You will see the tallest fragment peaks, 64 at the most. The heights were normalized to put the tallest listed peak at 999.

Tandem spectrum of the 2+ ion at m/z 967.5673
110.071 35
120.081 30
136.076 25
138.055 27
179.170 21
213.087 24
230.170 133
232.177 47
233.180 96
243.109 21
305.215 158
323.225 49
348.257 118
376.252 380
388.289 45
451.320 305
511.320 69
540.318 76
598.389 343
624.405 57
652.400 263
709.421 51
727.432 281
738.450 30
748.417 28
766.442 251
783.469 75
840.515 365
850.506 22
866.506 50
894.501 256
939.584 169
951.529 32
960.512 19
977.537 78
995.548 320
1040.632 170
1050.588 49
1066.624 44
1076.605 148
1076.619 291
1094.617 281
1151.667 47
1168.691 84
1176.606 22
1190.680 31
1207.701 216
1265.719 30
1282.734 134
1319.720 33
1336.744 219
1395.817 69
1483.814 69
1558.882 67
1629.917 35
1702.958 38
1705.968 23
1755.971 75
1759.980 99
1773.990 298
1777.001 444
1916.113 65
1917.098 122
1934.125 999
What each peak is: precursor 1934.125, b1 376.252, y4 840.515, y2 598.389, b6 995.548, y1 451.320, b7 1094.617, y3 727.432, b3 652.400, b5 894.501, b4 766.442, b9 1336.744, b8 1207.701, y6 1040.632, y5 939.584, intact tag 305.215, b7-H2O 1076.605, y8 1282.734, a1 348.257, y7 1168.691, b6-H2O 977.537, b10 1483.814, y9 1395.817, a2 511.320, y10 1558.882, a3 624.405, y3-H2O 709.421, a5 866.506, y7-NH3 1151.667, a7 1066.624, b9-NH3 1319.720, b8-NH3 1190.680, imm F 120.081, y8-NH3 1265.719, a4 738.450, imm Y 136.076, int NQ 243.109
Putative peptide: (tmtpro)-AYLNQTVLEFK(tmtpro) (near certain, 99%)
Mods: a TMTpro tag on the N-terminus and a TMTpro tag on K11
Elemental formula: C78[13C]14H146N16[15N]4O24
Precursor error: +1.6 ppm
Explained intensity: 73%
Bond coverage: 10 of 10
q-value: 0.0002
Observed mass: 1933.120 Da
Residues whose order the peaks leave open: none

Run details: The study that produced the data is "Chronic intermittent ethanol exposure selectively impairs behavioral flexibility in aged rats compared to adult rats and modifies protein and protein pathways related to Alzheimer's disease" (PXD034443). The biological source of the sample is Rattus norvegicus. Cleaved with trypsin. Measurements were performed with Q Exactive HF as the instrument.